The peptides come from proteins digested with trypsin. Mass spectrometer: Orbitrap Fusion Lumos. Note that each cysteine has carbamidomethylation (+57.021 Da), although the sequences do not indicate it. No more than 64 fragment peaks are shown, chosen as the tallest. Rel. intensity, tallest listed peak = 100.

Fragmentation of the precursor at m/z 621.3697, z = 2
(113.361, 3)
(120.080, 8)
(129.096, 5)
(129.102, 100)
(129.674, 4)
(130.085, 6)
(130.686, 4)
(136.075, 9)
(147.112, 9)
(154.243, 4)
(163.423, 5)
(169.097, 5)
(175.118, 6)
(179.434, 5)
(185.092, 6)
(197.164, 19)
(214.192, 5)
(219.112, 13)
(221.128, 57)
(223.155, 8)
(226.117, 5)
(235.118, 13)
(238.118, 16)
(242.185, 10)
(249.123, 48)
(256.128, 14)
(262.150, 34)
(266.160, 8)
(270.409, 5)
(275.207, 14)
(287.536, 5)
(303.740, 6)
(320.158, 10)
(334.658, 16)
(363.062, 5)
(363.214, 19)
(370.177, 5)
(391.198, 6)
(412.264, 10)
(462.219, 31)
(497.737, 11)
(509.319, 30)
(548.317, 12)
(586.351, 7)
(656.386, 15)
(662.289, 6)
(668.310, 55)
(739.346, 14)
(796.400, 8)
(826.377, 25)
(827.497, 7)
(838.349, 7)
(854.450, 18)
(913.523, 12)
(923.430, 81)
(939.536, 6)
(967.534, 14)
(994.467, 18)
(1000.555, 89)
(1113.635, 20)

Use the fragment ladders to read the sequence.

In neutral form, the 2+ precursor at m/z 621.3697 has a mass of 1240.725 Da.

y ladder (C-terminus first), start = water + proton (19.018):
y1 147.112: +128.094 = K
y2 275.207: +128.095 = K
y3 412.264: +137.057 = H
y4 509.319: +97.055 = P
y5 656.386: +147.067 = F
y(n) 913.523: +257.137 = possibly E + K, or R + T (order not shown)
y(n) 1000.555: +87.032 = S
y(n) 1113.635: +113.080 = L/I
MH+ minus the last y ion: 128.10 = K

From a start of one proton (1.007), the b ions read from the N-terminal end:
b2 242.185: +241.178 = possibly K + L/I (order not shown)
b(n) 586.351: +344.166 = residues left unassigned
b(n) 967.534: +381.183 = residues left unassigned
From the final b ion to the whole peptide (MH+ minus water): 256.19 = possibly K + K

Combined: KLS[257.137]FPHKK. These steps give only the mass of each gap. Mass does not tell L from I, so L stands for either.

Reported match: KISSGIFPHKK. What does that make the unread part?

Gap 257.137 -> SGI (257.138)
The whole peptide comes to 1240.729 Da, against 1240.725 measured.

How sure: very high, 99%
Fragment annotation: 120.080 F immonium; 129.102 y1-H2O+; 130.085 y1-NH3+; 147.112 y1+; 214.192 a2+; 242.185 b2+; 275.207 y2+; 363.214 PHK internal; 412.264 y3+; 509.319 y4+; 548.317 b10++; 586.351 b6+; 656.386 y5+; 913.523 y8+; 939.536 a9+; 967.534 b9+; 1000.555 y9+; 1113.635 y10+